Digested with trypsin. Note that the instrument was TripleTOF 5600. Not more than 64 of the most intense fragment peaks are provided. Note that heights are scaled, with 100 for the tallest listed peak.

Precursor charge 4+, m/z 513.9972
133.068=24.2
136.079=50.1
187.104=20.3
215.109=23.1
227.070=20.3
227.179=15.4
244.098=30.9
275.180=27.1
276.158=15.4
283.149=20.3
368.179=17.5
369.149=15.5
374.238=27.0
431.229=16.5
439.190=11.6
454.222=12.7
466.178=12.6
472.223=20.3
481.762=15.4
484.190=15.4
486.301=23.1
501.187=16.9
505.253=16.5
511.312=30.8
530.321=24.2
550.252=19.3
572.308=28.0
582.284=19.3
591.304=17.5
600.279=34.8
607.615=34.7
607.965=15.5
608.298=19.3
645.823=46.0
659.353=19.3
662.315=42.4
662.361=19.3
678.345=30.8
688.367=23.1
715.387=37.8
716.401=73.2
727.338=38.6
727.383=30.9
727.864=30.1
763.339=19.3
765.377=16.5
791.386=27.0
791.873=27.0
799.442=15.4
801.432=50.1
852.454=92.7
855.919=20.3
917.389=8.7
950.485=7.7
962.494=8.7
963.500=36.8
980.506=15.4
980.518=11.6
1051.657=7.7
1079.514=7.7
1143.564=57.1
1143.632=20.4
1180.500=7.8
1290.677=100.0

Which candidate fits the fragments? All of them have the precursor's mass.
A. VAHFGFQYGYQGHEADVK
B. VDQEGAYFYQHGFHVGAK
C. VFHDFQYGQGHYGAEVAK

Which one? B, VDQEGAYFYQHGFHVGAK.

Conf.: high
Marked peaks: {"275.18": "y3", "374.24": "y4", "511.31": "y5", "715.39": "y7", "852.45": "y8", "980.51": "y9", "1143.56": "y10", "572.31": "y10(2+)", "1290.68": "y11", "645.82": "y11(2+)", "727.34": "y12(2+)", "791.39": "y14(2+)", "855.92": "y15(2+)", "215.11": "b2", "472.22": "b4", "600.28": "b6", "763.34": "b7", "963.50": "y9-NH3", "582.28": "b6-H2O", "187.10": "a2", "244.10": "internal DQ", "136.08": "imm. Y"}